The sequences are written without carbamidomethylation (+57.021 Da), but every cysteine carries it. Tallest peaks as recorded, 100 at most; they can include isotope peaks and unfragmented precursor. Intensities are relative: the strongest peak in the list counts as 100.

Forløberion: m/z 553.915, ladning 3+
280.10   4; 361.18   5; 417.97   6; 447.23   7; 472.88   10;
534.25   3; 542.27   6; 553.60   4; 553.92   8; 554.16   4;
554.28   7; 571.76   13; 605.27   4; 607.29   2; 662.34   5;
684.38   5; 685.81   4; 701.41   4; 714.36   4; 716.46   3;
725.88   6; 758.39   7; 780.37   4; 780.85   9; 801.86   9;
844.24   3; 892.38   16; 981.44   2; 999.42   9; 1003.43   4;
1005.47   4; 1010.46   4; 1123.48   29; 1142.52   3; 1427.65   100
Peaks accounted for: 892.38: y8, 1005.47: y9 +I, 1142.52: y10 +H, 571.76: y10++, 685.81: y12++ +VE, 1427.65: y13 +G, 999.42: b9, 981.44: b9-H2O, 553.92: prec+++
Best match: TMGVEHICAVDGNEK, 0.90
PTMs: only the fixed ones
Molecular formula: C67H110N20O25S2
Intensity explained: 50%
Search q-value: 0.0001

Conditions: Digested with trypsin.